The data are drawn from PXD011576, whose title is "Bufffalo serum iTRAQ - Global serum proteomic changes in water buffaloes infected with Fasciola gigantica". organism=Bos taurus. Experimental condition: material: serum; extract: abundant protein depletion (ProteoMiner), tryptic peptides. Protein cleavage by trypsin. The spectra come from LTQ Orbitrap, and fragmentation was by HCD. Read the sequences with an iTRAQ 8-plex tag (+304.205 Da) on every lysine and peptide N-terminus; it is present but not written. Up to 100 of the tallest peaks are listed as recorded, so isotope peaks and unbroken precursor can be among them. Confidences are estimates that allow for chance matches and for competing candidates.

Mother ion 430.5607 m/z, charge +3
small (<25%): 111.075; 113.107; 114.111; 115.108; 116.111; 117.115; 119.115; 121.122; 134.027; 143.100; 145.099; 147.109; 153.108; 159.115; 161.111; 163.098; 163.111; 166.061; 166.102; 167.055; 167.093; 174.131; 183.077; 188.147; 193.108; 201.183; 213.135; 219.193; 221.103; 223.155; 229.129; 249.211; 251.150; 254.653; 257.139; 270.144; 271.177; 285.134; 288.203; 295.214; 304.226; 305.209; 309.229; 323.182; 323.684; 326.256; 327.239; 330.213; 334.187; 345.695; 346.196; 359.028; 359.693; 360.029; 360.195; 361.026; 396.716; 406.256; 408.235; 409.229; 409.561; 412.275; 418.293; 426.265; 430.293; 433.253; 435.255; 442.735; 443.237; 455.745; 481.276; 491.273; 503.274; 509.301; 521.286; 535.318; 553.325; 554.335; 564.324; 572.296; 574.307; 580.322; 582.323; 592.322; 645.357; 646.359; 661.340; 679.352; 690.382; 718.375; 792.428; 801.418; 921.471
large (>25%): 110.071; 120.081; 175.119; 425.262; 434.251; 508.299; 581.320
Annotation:
y1 +R	175.119
y2 +L	288.203
y3 +H	425.262
y3 2+	213.135
y4 +M[Oxidation]	572.296
b1 +E	434.251
b2 +F	581.320
b3 +H	718.375
b3 2+	359.693
y2-NH3	271.177
y3-NH3	408.235
y4-CH4SO	508.299
y5-CH4SO	645.357
y6-CH4SO	792.428
b4-CH4SO	801.418
a1	406.256
a2	553.325
a3	690.382
parent-CH4SO 3+	409.229
HL-CO internal	223.155
HL internal	251.150
FH-CO internal	257.139
FH internal	285.134
imm(H)	110.071
intact tag	305.209
tag reporter	113.107
tag reporter	114.111
tag reporter	115.108
tag reporter	116.111
tag reporter	117.115
tag reporter	119.115
tag reporter	121.122
imm(H) M+1	111.075
b3 2+ M+1	360.195
parent-CH4SO 3+ M+1	409.561
y3 M+1	426.265
b1 M+1	435.255
y4-CH4SO M+1	509.301
b2 M+1	582.323
y5-CH4SO M+1	646.359
Peptide candidates:
- EFHM[Oxidation]HLR, probability 99%
Mods: oxidation on M4; Elemental formula: C50[13C]7H88N17[15N]O14S; Calculated monoisotopic mass: 1288.6653 Da; Explained intensity: 61%; Cleavages seen: 6 of 6; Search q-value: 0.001